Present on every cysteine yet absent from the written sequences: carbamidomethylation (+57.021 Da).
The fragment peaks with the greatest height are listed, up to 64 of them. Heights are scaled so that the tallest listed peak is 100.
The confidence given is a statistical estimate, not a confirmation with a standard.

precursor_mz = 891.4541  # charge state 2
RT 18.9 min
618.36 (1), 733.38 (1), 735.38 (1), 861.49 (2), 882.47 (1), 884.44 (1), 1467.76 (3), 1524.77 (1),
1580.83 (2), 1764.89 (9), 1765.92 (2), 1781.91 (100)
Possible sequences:
- SNINYTVEKDKTNQK 90%
Modified residues: none | Precursor error: -1.1 ppm | Explained intensity: 8% | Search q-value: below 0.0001 | Protein: GLPGLI family protein (D1632_02695, A0A3M7LFR4) | Neutral mass: 1780.894 Da
Ion assignments:
618.36  y5
733.38  y6
861.49  y7
882.47  prec-18^2+
1467.76  y12
1580.83  y13

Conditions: Sample source (organism): Chryseobacterium nematophagum. Recorded for this sample: material: culture supernatant (secreted proteins); genotype: wild type; time: overnight culture; extract: TCA precipitation. Protease used: trypsin. Note that the instrument was timsTOF HT.